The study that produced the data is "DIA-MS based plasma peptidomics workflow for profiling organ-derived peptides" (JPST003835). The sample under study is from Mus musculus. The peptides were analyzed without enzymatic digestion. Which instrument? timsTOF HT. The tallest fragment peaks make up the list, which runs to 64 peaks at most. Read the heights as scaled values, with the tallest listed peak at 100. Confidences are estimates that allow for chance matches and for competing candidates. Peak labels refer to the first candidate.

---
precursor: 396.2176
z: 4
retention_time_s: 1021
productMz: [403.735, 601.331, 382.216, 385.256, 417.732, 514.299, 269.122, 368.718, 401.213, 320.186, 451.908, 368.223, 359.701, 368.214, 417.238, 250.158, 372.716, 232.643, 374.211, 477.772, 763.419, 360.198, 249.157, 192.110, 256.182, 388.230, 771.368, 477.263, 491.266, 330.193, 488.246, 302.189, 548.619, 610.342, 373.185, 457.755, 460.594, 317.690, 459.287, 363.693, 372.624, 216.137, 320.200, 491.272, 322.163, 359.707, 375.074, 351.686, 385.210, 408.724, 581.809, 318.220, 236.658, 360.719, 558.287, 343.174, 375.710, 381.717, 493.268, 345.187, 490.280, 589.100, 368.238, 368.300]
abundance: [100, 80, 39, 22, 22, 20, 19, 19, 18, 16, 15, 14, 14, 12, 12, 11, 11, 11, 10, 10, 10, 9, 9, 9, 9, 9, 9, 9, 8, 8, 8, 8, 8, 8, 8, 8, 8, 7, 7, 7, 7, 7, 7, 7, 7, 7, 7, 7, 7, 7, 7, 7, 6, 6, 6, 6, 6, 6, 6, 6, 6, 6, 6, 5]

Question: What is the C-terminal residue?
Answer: It is leucine or isoleucine (L/I).

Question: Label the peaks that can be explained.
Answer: y3 +RPL 385.256; y4 +E 514.299; y5 +S 601.331; b2 +RV 256.182; b4^2 +RS 250.158; b6 +YT 763.419; b6^2 382.216; b7^2 +A 417.732; b8^2 +F 491.266; b11^3 +SER 451.908; y7-H2O^2 401.213; b7-H2O^2 408.724; internal-SER 373.185

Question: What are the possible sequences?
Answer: RVRSYTAFSERPL, firm